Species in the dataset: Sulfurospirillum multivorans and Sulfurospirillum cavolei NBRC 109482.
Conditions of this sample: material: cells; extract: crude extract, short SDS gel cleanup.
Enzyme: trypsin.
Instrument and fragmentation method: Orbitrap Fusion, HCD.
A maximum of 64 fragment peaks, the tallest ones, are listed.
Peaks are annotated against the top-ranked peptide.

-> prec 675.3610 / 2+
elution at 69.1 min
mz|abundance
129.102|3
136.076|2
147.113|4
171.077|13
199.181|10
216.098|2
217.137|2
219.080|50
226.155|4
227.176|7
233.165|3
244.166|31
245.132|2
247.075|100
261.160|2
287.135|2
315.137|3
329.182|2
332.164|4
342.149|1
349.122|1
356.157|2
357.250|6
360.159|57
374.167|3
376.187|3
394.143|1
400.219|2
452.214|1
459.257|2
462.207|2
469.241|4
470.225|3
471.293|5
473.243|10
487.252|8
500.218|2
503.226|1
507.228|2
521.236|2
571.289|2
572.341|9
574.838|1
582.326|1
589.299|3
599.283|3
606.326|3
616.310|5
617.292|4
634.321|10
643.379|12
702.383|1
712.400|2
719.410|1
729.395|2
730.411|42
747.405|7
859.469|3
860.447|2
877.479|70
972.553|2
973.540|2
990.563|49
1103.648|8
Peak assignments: b2 (247.075); y8 (877.479); b3 (360.159); a2 (219.080); y9 (990.563); y7 (730.411); y2 (244.166); y6 (643.379); IL-CO internal (199.181); b4 (473.243); y5 (572.341); y10 (1103.648); IL internal (227.176); y3 (357.250); y4 (471.293); y2-H2O (226.155); y1 (147.113); a3 (332.164); y8-H2O (859.469); LF-CO internal (233.165); SATN internal (374.167); y1-H2O (129.102); y9-H2O (972.553); TNL internal (329.182); y9-NH3 (973.540); LF internal (261.160); y8-NH3 (860.447); MI-CO internal (217.137); ATN internal (287.135); TN internal (216.098); ATNL internal (400.219); MI internal (245.132); y7-H2O (712.400); b3-H2O (342.149)
Ranking:
#1 DMILFSATNLPK	firm
Chemical formula: C61H100N14O18S; Precursor mass error: +1.0 ppm; Taxon: Sulfurospirillum multivorans; Observed mass: 1348.707 Da